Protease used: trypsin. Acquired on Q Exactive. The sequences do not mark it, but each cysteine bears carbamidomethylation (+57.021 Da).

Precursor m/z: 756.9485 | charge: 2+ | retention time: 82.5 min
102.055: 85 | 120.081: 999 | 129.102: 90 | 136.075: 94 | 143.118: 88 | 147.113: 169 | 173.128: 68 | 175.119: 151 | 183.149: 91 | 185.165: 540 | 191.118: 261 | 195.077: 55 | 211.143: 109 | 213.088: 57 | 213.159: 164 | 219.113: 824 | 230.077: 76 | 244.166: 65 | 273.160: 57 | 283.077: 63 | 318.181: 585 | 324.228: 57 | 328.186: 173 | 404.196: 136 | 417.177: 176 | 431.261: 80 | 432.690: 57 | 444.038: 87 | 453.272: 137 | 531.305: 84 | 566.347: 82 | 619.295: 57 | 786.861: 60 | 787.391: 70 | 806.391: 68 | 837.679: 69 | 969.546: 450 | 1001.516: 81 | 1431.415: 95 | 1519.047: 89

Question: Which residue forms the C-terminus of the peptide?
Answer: That is lysine (K).

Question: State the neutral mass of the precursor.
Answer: 1511.882 Da, i.e. (m/z − 1.00728) × 2.

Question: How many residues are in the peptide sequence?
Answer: Residue count: 13.

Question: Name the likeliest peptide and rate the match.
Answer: AFVLIPLLELCPK [secure, 99%]

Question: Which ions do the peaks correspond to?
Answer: immonium E = 102.055 | immonium F = 120.081 | y1-18 = 129.102 | y1 = 147.113 | int(IP-28) = 183.149 | int(VL-28) = 185.165 | a2 = 191.118 | int(IP) = 211.143 | int(VL) = 213.159 | b2 = 219.113 | y2 = 244.166 | b3 = 318.181 | int(LIP) = 324.228 | y3 = 404.196 | b4 = 431.261 | int(PLLE) = 453.272 | y8 = 969.546

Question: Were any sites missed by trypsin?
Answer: No, none.

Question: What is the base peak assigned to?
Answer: At m/z 120.081: immonium F, corresponding to the immonium ion of phenylalanine.